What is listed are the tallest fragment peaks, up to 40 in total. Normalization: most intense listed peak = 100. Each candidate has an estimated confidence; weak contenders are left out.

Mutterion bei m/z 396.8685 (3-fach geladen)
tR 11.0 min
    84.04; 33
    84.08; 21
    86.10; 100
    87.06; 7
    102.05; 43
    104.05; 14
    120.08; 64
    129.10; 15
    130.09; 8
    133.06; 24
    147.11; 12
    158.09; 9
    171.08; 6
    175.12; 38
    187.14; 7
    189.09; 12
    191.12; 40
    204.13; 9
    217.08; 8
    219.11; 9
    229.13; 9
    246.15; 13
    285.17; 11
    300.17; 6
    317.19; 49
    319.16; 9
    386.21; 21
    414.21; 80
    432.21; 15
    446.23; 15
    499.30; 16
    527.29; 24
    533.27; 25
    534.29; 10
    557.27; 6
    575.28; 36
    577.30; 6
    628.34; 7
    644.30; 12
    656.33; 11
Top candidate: RAGELETDAAR
Probability correct: 99%
Could also be: n/a
Mods: none; Elemental formula: C47H81N17O19; Precursor mass error: -4.9 ppm; Cleavages seen: 8 of 10; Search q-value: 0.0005; Source protein: OmpA-like domain-containing protein (NITMOv2_2507, A0A0K2GD97); Residues: 221-231; Taxon: Nitrospira moscoviensis; Observed mass: 1187.584 Da; Residues the ladder does not order: R1-G3
Labelled peaks:
84.04	Imm-E-18
86.10	Imm-L/I
102.05	Imm-E
158.09	y1-17
175.12	y1
189.09	int TD-28
217.08	int TD
229.13	y2-17
246.15	y2
285.17	b3
300.17	y3-17
317.19	y3
386.21	a4
414.21	b4
432.21	y4
499.30	a5
527.29	b5
533.27	y5
628.34	a6
644.30	y6-18
656.33	b6

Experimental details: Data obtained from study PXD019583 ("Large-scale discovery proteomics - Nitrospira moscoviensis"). Organism: Nitrospira moscoviensis. Sample details: run type: fraction series; strain: M-1; genome: NZ_CP011801.1; material: cells; medium: NOB mineral salts medium with nitrite; setting: membrane bioreactor, steady state; extract: soluble protein fraction, high pH reversed-phase fractionated; fraction: high pH fraction 1. Protease used: trypsin. Instrument = Q Exactive.